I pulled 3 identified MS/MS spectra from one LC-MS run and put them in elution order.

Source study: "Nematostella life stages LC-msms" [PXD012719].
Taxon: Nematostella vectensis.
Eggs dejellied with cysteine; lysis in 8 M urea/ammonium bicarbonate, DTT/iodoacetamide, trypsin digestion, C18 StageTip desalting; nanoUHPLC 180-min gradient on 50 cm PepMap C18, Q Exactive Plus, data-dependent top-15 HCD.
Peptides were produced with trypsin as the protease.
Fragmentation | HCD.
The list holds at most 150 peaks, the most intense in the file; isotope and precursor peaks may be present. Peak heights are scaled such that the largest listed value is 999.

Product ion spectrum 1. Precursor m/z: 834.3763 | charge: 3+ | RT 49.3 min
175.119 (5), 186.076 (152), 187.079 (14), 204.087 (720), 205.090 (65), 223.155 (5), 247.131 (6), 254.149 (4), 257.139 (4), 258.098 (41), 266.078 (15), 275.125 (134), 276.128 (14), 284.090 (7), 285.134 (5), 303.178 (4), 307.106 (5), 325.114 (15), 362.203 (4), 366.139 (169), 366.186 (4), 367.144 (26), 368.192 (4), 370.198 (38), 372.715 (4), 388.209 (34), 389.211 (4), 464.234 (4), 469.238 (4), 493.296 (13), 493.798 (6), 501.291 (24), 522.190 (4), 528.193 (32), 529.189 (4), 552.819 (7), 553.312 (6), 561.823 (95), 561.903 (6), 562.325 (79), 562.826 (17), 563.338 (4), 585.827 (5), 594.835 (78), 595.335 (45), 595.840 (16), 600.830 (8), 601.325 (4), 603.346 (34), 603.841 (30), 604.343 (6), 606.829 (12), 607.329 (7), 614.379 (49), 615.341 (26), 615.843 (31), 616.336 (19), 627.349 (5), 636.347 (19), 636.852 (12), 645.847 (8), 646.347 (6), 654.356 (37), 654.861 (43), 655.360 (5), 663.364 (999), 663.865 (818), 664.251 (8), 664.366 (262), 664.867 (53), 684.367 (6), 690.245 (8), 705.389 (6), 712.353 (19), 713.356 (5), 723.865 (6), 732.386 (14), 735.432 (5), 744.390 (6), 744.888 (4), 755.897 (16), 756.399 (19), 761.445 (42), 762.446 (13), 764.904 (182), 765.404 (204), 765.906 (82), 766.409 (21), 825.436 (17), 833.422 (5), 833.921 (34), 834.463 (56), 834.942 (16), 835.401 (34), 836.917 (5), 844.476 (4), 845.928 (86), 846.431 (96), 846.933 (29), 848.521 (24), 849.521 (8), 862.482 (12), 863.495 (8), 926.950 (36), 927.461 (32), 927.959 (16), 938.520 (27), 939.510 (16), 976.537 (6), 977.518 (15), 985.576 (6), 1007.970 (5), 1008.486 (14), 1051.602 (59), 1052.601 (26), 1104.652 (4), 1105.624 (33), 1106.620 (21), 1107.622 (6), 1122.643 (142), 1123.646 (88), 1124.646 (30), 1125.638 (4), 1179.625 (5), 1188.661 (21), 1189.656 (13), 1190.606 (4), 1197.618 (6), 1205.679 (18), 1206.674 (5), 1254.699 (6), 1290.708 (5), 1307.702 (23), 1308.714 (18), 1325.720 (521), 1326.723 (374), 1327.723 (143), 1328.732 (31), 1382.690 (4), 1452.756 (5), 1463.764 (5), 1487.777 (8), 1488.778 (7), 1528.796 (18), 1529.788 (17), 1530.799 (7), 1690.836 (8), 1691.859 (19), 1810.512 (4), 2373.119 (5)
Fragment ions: 186.076 oxonium HexNAc-H2O; 187.079 oxonium HexNAc-H2O iso1; 204.087 oxonium HexNAc; 205.090 oxonium HexNAc iso1; 275.125 b2; 276.128 b2 iso1; 366.139 oxonium HexHexNAc; 367.144 oxonium HexHexNAc iso1; 370.198 b3-H2O; 388.209 b3; 389.211 b3 iso1; 493.296 y8++; 493.798 y8++ iso1; 501.291 b4; 528.193 oxonium Hex2HexNAc; 561.823 Y0++; 562.325 Y0++ iso1; 562.826 Y0++ iso2; 614.379 b5; 663.364 Y1++; 663.865 Y1++ iso1; 664.366 Y1++ iso2; 664.867 Y1++ iso3; 761.445 b6; 762.446 b6 iso1; 764.904 Y2++; 765.404 Y2++ iso1; 765.906 Y2++ iso2; 766.409 Y2++ iso3; 845.928 Y3++; 846.431 Y3++ iso1; 846.933 Y3++ iso2; 848.521 y7; 849.521 y7 iso1; 862.482 b7; 926.950 Y4++; 1122.643 Y0; 1123.646 Y0 iso1; 1124.646 Y0 iso2; 1325.720 Y1; 1326.723 Y1 iso1; 1327.723 Y1 iso2; 1328.732 Y1 iso3; 1528.796 Y2; 1529.788 Y2 iso1; 1530.799 Y2 iso2
Hits:
* HHILLFTN[Glycan:HexNAc2Hex6]K	probable, 90%
Mods: an N-glycan of composition HexNAc2Hex6 on N8
Share of listed intensity explained: 81%

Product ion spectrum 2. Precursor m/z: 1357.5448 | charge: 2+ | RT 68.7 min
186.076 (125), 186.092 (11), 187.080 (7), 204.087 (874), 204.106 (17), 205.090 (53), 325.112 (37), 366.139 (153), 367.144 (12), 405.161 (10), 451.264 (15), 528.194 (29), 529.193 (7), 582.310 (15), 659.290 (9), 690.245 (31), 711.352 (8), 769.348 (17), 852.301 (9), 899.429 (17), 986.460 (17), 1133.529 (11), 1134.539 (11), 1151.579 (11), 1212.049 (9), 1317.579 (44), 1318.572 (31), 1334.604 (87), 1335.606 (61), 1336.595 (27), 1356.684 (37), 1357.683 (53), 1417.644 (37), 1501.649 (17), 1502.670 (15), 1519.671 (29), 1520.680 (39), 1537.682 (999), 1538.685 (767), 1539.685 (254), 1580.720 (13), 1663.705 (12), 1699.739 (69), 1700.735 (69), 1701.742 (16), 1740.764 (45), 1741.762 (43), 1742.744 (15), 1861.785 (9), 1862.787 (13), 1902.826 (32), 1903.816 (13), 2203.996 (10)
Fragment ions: 186.076 oxonium HexNAc-H2O; 187.080 oxonium HexNAc-H2O iso1; 204.087 oxonium HexNAc; 205.090 oxonium HexNAc iso1; 366.139 oxonium HexHexNAc; 367.144 oxonium HexHexNAc iso1; 405.161 int SSTE; 451.264 y3; 528.194 oxonium Hex2HexNAc; 529.193 oxonium Hex2HexNAc iso1; 582.310 y4; 769.348 Y1++; 899.429 y7; 986.460 y8; 1133.529 y9; 1134.539 y9 iso1; 1334.604 Y0; 1335.606 Y0 iso1; 1537.682 Y1; 1538.685 Y1 iso1; 1539.685 Y1 iso2; 1740.764 Y2; 1741.762 Y2 iso1; 1902.826 Y3; 1903.816 Y3 iso1
Hits:
* SN[Glycan:HexNAc2Hex6]FSSTEMYLR selected as M+1	probable, 90%
Mods: an N-glycan of composition HexNAc2Hex6 on N2
Share of listed intensity explained: 84%

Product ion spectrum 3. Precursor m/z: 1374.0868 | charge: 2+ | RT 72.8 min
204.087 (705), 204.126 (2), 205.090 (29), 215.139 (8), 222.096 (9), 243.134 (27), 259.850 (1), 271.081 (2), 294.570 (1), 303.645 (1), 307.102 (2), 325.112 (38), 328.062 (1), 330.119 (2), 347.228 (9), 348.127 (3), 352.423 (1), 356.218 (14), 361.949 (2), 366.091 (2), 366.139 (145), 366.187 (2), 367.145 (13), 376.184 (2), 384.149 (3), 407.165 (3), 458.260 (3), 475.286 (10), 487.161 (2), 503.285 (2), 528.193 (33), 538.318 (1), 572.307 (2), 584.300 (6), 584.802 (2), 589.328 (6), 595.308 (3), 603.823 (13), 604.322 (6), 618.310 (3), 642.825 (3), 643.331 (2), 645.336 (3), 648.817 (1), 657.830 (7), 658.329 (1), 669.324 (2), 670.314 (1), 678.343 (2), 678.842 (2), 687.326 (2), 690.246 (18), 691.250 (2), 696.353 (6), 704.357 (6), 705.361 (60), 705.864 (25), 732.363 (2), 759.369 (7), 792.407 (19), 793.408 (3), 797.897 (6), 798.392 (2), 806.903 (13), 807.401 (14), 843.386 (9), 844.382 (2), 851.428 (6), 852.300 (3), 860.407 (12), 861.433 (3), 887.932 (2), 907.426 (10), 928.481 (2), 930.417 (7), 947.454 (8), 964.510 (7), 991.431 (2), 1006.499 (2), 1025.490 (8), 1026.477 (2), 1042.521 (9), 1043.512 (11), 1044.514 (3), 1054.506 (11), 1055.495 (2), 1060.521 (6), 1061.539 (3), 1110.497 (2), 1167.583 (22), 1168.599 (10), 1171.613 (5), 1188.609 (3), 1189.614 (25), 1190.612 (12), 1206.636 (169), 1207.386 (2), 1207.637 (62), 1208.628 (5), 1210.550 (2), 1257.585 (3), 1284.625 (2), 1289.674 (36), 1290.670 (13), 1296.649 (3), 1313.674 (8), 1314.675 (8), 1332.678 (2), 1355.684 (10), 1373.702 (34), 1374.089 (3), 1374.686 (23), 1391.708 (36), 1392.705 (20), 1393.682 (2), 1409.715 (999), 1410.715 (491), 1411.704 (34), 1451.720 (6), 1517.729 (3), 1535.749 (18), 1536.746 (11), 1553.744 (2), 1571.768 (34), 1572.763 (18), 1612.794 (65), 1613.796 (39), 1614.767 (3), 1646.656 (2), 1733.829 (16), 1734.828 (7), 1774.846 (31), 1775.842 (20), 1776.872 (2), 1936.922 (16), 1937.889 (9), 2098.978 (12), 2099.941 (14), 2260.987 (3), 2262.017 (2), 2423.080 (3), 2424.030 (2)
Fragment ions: 204.087 oxonium HexNAc; 205.090 oxonium HexNAc iso1; 243.134 b2; 356.218 b3; 366.139 oxonium HexHexNAc; 367.145 oxonium HexHexNAc iso1; 376.184 int LFD; 475.286 y4; 528.193 oxonium Hex2HexNAc; 603.823 Y0++; 604.322 Y0++ iso1; 705.361 Y1++; 705.864 Y1++ iso1; 806.903 Y2++; 807.401 Y2++ iso1; 860.407 b7; 1043.512 b9-NH3; 1044.514 b9-NH3 iso1; 1206.636 Y0; 1207.637 Y0 iso1; 1374.089 parent++; 1409.715 Y1; 1410.715 Y1 iso1; 1612.794 Y2; 1613.796 Y2 iso1; 1774.846 Y3; 1775.842 Y3 iso1; 1936.922 Y4; 2098.978 Y5
Hits:
* LELFDN[Glycan:HexNAc2Hex7]QSIK	probable, 90%
Mods: an N-glycan of composition HexNAc2Hex7 on N6
Share of listed intensity explained: 79%